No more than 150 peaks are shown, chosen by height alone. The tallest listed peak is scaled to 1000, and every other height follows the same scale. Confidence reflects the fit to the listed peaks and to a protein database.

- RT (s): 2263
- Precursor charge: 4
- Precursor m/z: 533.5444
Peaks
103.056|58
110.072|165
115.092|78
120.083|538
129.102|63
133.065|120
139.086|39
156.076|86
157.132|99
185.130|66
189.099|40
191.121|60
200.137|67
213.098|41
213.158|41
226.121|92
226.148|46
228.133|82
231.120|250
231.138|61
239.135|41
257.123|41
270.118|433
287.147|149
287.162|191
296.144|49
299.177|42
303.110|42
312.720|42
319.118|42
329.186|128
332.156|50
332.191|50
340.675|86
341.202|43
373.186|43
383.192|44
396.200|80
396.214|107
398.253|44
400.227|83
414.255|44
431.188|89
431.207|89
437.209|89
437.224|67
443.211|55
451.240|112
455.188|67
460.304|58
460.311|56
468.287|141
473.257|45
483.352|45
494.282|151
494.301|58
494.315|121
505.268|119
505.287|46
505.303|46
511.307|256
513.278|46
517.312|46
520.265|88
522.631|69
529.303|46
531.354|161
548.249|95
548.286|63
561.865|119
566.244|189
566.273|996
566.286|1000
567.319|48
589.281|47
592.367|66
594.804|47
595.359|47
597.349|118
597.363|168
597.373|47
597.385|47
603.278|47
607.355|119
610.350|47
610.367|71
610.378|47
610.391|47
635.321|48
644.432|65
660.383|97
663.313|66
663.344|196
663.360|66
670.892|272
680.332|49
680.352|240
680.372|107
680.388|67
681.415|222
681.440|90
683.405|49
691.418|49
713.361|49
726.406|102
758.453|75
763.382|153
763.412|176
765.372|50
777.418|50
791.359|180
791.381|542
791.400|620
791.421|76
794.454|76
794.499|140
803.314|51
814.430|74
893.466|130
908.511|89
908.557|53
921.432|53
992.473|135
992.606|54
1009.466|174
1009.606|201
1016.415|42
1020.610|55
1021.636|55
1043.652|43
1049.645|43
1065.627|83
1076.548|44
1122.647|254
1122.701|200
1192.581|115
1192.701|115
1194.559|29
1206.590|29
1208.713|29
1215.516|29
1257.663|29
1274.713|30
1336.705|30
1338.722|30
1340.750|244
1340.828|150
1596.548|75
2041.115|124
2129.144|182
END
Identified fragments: 110.072 [immonium H], 120.083 [immonium F], 133.065 [y1], 157.132 [internal AL-28], 185.130 [internal AL], 200.137 [internal NI-28], 213.158 [internal VL], 226.121 [b3^2+], 228.133 [internal NI], 270.118 [y2], 287.147 [b2-17], 329.186 [internal LTN], 332.156 [b5^2+], 332.191 [internal FAL], 341.202 [y6^2+], 373.186 [internal PQF], 396.200 [b6^2+], 451.240 [b3], 494.282 [y4-17], 505.268 [b8^2+], 505.287 [y9^2+], 511.307 [y4], 522.631 [y14^3+], 529.303 [prec-17^4+], 548.249 [b4-18], 566.273 [b4], 597.349 [y11^2+], 610.367 [y5], 635.321 [a5], 663.313 [b5], 670.892 [y12^2+], 681.415 [y6], 726.406 [y13-17^2+], 763.382 [a6], 791.381 [b6], 794.499 [y7], 908.511 [y8], 921.432 [b7-17], 992.473 [b8-17], 1009.466 [b8], 1009.606 [y9], 1122.647 [y10], 1206.590 [b10-17], 1340.750 [y12]
Peptide: FRFDPQFALTNIAVLKHN
Reliability: secure
Next best: -
Formula: C100H151N27O25
Precursor mass error: +5.2 ppm
Share of listed intensity explained: 42%
Bonds covered: 14 of 17
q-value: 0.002
Source protein: HLA class II histocompatibility antigen, DQ alpha 1 chain (HLA-DQA1, P01909)
Location: 77-94
Organism: Homo sapiens
Observed mass: 2130.148 Da

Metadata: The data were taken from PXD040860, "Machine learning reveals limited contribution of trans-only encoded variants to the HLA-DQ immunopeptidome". The analysed material came from Homo sapiens. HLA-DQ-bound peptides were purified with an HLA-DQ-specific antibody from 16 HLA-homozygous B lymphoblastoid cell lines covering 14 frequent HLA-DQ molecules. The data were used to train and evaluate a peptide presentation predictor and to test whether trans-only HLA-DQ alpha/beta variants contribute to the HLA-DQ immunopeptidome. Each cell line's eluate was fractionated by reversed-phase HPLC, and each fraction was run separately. Experimental condition: run type: fraction series; strain: IHW09043; material: HLA-homozygous B lymphoblastoid cells; medium: RPMI with 15% fetal bovine serum and sodium pyruvate; extract: HLA-DQ-bound peptides (SPVL3 antibody affinity eluate); fraction: RP-HPLC fraction 25. Protease digestion: not performed. Measurements were performed with TripleTOF 5600 as the instrument.